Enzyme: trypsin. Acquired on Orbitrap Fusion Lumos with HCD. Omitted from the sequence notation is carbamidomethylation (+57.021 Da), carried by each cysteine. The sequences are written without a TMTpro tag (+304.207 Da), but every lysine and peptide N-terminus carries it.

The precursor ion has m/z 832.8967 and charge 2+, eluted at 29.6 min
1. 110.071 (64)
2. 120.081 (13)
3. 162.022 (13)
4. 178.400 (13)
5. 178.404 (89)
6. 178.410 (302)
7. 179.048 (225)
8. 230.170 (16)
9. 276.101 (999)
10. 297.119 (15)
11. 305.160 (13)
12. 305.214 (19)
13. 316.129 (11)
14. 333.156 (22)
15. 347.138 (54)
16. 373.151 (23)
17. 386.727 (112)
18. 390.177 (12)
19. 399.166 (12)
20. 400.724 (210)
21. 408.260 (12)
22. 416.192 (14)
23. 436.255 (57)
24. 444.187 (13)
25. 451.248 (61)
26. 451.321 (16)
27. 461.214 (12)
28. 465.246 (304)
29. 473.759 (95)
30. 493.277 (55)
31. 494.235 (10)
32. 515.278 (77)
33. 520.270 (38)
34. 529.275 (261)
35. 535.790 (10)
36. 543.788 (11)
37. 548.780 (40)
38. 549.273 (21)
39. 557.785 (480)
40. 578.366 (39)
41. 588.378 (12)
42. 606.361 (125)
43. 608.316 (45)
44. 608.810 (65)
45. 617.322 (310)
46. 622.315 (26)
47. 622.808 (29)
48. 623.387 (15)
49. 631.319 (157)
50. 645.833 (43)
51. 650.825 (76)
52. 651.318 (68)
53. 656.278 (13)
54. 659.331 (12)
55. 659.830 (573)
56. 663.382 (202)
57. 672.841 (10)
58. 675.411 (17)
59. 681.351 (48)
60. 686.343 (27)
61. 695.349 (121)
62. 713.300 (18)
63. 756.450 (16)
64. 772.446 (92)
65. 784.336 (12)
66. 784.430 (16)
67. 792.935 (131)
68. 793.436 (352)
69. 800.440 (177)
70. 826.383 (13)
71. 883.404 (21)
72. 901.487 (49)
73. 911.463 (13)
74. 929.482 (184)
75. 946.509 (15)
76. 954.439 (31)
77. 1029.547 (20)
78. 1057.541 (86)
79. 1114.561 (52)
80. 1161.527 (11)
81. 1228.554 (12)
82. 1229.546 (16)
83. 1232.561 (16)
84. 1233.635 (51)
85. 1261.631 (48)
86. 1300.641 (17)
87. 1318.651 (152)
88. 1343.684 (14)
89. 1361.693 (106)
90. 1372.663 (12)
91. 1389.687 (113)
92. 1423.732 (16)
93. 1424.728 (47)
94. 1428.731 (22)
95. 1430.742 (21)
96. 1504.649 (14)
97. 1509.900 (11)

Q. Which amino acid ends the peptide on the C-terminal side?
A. Cysteine (C).

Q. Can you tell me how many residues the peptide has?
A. Peptide length = 13 residues.

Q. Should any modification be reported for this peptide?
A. Nope.

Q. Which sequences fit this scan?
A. MGLGHEQGFGAPC (0.99)

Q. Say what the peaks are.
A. 179.048: y1 +C, 276.101: y2 +P, 347.138: y3 +A, 1229.546: y12, 436.255: b1 +M, 493.277: b2 +G, 606.361: b3 +L, 663.382: b4 +G, 800.440: b5 +H, 929.482: b6 +E, 465.246: b6²⁺, 1057.541: b7 +Q, 529.275: b7²⁺, 1114.561: b8 +G, 557.785: b8²⁺, 1261.631: b9 +F, 631.319: b9²⁺, 1318.651: b10 +G, 659.830: b10²⁺, 1389.687: b11 +A, 695.349: b11²⁺, 520.270: b7-H2O²⁺, 548.780: b8-H2O²⁺, 549.273: b8-NH3²⁺, 622.315: b9-H2O²⁺, 622.808: b9-NH3²⁺, 1300.641: b10-H2O, 650.825: b10-H2O²⁺, 651.318: b10-NH3²⁺, 1372.663: b11-NH3, 686.343: b11-H2O²⁺, 408.260: a1, 578.366: a3, 772.446: a5, 901.487: a6, 1029.547: a7, 1233.635: a9, 1361.693: a11, 333.156: QGF internal, 390.177: QGFG internal, 110.071: Imm-H, 120.081: Imm-F, 305.214: intact tag

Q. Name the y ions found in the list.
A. y1, y2, y3 and y12.